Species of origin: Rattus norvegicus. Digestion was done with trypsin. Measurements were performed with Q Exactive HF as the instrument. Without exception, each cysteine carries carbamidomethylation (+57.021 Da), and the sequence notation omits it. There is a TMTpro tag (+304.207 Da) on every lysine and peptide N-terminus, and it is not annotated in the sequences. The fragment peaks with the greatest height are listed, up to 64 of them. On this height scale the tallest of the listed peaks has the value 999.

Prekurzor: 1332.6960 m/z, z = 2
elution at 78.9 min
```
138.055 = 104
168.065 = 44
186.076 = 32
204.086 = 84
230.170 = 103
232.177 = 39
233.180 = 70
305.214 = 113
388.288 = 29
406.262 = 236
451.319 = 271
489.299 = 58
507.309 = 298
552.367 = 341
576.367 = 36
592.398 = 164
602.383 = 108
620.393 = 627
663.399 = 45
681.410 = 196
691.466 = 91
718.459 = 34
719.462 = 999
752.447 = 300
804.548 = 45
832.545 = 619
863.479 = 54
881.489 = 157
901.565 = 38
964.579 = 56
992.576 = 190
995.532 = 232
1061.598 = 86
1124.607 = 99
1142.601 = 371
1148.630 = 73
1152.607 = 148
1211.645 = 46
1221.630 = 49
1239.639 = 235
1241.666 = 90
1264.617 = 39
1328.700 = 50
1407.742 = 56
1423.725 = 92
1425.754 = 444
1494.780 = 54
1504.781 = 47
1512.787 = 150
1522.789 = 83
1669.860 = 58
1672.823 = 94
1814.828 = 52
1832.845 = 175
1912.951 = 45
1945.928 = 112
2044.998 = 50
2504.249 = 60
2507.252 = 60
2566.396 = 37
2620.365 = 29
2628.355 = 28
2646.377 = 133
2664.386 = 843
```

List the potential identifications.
{"TTIVICCSPSVFNEAETK": "99%"}

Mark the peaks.
451.319 (y1) | 552.367 (y2) | 681.410 (y3) | 752.447 (y4) | 881.489 (y5) | 995.532 (y6) | 1142.601 (y7) | 1241.666 (y8) | 1328.700 (y9) | 1425.754 (y10) | 1512.787 (y11) | 1672.823 (y12) | 1832.845 (y13) | 1945.928 (y14) | 2044.998 (y15) | 406.262 (b1) | 507.309 (b2) | 620.393 (b3) | 719.462 (b4) | 832.545 (b5) | 992.576 (b6) | 1152.607 (b7) | 1239.639 (b8) | 1423.725 (b10) | 1522.789 (b11) | 1669.860 (b12) | 1912.951 (b14) | 663.399 (y3-H2O) | 863.479 (y5-H2O) | 1407.742 (y10-H2O) | 1494.780 (y11-H2O) | 1814.828 (y13-H2O) | 489.299 (b2-H2O) | 602.383 (b3-H2O) | 1221.630 (b8-H2O) | 1504.781 (b11-H2O) | 592.398 (a3) | 691.466 (a4) | 804.548 (a5) | 964.579 (a6) | 1124.607 (a7) | 1211.645 (a8) | 2664.386 (prec) | 305.214 (whole tag)

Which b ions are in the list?
b1, b2, b3, b4, b5, b6, b7, b8, b10, b11, b12 and b14.